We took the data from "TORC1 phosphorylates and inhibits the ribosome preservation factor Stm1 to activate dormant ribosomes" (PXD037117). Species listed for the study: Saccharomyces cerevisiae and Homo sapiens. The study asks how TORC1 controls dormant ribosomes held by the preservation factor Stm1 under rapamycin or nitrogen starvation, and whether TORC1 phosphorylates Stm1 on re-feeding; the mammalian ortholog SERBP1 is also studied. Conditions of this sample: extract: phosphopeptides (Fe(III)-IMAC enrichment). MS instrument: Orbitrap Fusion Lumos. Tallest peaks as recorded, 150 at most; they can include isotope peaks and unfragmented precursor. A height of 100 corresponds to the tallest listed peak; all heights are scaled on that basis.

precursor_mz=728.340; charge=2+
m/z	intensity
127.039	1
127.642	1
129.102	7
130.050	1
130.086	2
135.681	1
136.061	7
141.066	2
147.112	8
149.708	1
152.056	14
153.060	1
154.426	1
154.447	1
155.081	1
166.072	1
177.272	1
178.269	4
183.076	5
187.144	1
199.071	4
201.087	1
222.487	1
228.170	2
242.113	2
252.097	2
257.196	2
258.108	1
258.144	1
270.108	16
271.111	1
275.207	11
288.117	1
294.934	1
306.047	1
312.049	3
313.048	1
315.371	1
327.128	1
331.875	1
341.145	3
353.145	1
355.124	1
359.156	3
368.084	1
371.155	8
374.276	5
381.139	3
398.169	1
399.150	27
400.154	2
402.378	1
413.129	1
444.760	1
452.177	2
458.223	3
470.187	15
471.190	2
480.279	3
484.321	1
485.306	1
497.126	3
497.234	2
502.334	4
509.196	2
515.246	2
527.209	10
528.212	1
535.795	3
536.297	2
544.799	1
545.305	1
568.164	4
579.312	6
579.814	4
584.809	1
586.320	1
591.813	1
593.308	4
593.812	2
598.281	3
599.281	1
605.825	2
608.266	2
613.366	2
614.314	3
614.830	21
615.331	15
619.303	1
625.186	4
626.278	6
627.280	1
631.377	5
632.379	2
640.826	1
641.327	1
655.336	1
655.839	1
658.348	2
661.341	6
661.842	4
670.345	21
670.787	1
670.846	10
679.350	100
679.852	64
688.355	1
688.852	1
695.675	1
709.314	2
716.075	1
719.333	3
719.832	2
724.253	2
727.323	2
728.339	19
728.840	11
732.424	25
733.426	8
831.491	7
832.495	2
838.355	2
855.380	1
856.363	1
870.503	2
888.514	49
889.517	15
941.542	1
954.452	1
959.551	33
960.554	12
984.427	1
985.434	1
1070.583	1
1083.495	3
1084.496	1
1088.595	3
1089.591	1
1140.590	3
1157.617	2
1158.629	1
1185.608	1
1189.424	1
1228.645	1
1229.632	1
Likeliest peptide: (ac)-SAS(ph)EAGVTEQVKK
Match confidence: near certain
Runners-up: none close
Mods: acetylation on the N-terminus and phosphorylation on S3
Monoisotopic mass: 1454.6654 Da
Share of listed intensity explained: 78%
Peaks accounted for: 147.112 (y1 +K); 275.207 (y2 +K); 374.276 (y3 +V); 502.334 (y4 +Q); 631.377 (y5 +E); 732.424 (y6 +T); 831.491 (y7 +V); 888.514 (y8 +G); 444.760 (y8++); 959.551 (y9 +A); 480.279 (y9++); 1088.595 (y10 +E); 544.799 (y10++); 130.050 (b1 +(ac)-S); 201.087 (b2 +A); 368.084 (b3 +S(ph)); 497.126 (b4 +E); 568.164 (b5 +A); 625.186 (b6 +G); 724.253 (b7 +V); 129.102 (y1-H2O); 130.086 (y1-NH3); 257.196 (y2-H2O); 484.321 (y4-H2O); 485.306 (y4-NH3); 613.366 (y5-H2O); 870.503 (y8-H2O); 941.542 (y9-H2O); 1070.583 (y10-H2O); 535.795 (y10-H2O++); 1157.617 (y11-H3PO4); 579.312 (y11-H3PO4++); 1228.645 (y12-H3PO4); 614.830 (y12-H3PO4++); 183.076 (b2-H2O); 270.108 (b3-H3PO4); 399.150 (b4-H3PO4); 470.187 (b5-H3PO4); 527.209 (b6-H3PO4); 626.278 (b7-H3PO4); 856.363 (b9-H3PO4); 984.427 (b10-H3PO4); 1083.495 (b11-H3PO4); 679.350 (precursor-H3PO4++); 719.333 (precursor-H2O++); 728.339 (precursor++); 228.170 (internal-VK); 258.108 (internal-EQ); 258.144 (internal-GVT); 341.145 (internal-TEQ-H2O); 359.156 (internal-TEQ); 458.223 (internal-VTEQ); 271.111 (b3-H3PO4 13C); 400.154 (b4-H3PO4 13C); 471.190 (b5-H3PO4 13C); 528.212 (b6-H3PO4 13C); 536.297 (y10-H2O++ 13C); 545.305 (y10++ 13C); 579.814 (y11-H3PO4++ 13C); 615.331 (y12-H3PO4++ 13C); 627.280 (b7-H3PO4 13C); 632.379 (y5 13C); 679.852 (precursor-H3PO4++ 13C); 719.832 (precursor-H2O++ 13C); 728.840 (precursor++ 13C); 733.426 (y6 13C); 832.495 (y7 13C); 889.517 (y8 13C); 960.554 (y9 13C); 985.434 (b10-H3PO4 13C); 1084.496 (b11-H3PO4 13C); 1089.591 (y10 13C); 1158.629 (y11-H3PO4 13C); 1229.632 (y12-H3PO4 13C)